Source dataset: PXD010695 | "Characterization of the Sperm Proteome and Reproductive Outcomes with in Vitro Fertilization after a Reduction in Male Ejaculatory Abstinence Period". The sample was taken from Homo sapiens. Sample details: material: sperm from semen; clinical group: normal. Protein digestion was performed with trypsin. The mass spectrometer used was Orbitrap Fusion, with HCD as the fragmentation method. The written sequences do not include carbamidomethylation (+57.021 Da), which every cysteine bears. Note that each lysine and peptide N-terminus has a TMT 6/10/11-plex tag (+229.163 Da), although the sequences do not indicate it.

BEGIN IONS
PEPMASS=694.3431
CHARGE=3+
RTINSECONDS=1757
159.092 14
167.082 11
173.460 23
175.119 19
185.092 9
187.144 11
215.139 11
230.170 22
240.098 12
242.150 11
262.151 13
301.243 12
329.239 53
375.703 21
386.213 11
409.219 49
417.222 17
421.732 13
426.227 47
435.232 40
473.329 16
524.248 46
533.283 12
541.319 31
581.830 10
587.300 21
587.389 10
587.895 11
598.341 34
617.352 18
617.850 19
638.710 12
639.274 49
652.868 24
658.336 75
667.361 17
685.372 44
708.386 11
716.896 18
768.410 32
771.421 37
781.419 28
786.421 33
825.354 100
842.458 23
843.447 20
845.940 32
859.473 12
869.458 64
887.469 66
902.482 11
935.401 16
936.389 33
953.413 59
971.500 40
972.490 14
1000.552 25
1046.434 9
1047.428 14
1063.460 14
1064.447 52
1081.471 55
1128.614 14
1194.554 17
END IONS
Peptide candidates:
  VPDGSTTLQQWDDFSR [99%]
Formula: C88[13C]4H138N23[15N]O31; Precursor mass error: +0.5 ppm; Cleavages seen: 14 of 15; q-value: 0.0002; Protein match: Tektin-2 (TEKT2, Q9UIF3); Measured neutral mass: 2080.007 Da; Residues the ladder does not order: P2-D3
Ion assignments:
y6	825.354
b7	887.469
b7-H2O	869.458
y7	953.413
y8	1081.471
b1	329.239
y8-NH3	1064.447
y3	409.219
y5	639.274
y4	524.248
b5	685.372
b4	598.341
b6	786.421
y7-NH3	936.389
b6-H2O	768.410
b3	541.319
b8	1000.552
cleaved tag	230.170
y1	175.119
b5-H2O	667.361
y9	1194.554
y7-H2O	935.401
imm(W)	159.092
y8-H2O	1063.460
b9	1128.614
y2	262.151
a7	859.473
a1	301.243
LQ internal	242.150
TL internal	215.139
TL-CO internal	187.144